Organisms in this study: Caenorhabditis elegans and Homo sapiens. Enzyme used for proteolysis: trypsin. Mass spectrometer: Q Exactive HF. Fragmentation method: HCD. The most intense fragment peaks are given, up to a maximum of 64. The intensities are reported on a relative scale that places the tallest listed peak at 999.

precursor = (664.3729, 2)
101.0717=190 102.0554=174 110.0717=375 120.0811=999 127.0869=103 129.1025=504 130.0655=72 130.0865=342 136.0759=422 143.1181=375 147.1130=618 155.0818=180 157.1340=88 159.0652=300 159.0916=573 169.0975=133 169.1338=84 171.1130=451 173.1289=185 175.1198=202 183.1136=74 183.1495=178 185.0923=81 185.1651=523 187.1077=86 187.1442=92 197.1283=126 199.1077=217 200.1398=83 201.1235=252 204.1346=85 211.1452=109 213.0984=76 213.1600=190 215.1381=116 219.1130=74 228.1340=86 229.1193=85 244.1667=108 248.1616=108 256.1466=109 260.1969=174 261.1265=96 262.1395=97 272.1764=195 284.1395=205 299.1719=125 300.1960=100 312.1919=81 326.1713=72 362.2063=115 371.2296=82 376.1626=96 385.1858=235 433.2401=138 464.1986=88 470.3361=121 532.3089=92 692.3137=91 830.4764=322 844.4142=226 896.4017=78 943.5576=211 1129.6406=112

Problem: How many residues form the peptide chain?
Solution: Residues: 12.

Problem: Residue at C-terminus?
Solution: Lysine, symbol K.

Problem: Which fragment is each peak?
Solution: imm(Q) = 101.0717, y(1)-H2O = 129.1025, y(1)-NH3 = 130.0865, y(1) = 147.1130, imm(W) = 159.0916, a(2) = 171.1130, b(2) = 199.1077, y(2) = 248.1616, internal-GLQ = 299.1719, y(3) = 362.2063, b(3) = 385.1858, y(4) = 433.2401, y(5) = 532.3089, y(8) = 830.4764, y(9) = 943.5576, y(10) = 1129.6406

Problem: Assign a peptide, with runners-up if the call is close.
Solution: TPWIGLQVANTK (very high, 99%)